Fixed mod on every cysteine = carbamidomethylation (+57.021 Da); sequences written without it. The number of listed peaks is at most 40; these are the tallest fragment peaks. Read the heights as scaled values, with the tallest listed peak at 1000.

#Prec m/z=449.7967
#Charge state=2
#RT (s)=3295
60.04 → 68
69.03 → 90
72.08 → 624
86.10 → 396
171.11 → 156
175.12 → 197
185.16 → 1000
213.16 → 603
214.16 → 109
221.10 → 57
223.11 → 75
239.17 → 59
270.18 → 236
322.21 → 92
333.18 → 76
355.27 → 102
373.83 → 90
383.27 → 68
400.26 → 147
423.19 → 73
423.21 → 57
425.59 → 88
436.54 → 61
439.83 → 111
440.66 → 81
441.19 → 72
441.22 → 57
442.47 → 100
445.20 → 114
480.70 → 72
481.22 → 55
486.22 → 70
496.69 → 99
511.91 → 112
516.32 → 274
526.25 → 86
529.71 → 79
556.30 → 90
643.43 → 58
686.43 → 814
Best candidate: VLGLGLK[Carbamyl]R (0.85)
PTMs: carbamylation on K7; Calculated monoisotopic mass: 897.5760 Da; Precursor error: +3.2 ppm; Cleavages seen: 5 of 7; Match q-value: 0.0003; Species: Haloferax mediterranei; Order taken from the database: G5-K7
Fragment annotation: 175.12 y1 +R, 516.32 y4 +GLK[Carbamyl], 686.43 y6 +GL, 400.26 y7 2+ +L, 213.16 b2 +VL, 270.18 b3 +G, 383.27 b4 +L, 185.16 a2, 355.27 a4, 171.11 int LG, 72.08 immonium V, 86.10 immonium L/I

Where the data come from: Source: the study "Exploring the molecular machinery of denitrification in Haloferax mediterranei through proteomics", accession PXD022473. Species: Haloferax mediterranei ATCC 33500. The sample: strain: R-4 (ATCC 33500); material: membrane fraction (detergent micelles); genotype: wild type; treatment: anaerobic with 50 mM nitrate (denitrifying); time: 6 days anaerobic incubation; medium: 20% salt water with 0.5% yeast extract; extract: Triton X-100 solubilised membrane proteins; method: reversed-phase peptide LC, positive ESI QTOF, Auto MS/MS. Protease: trypsin. Fragmentation by CID.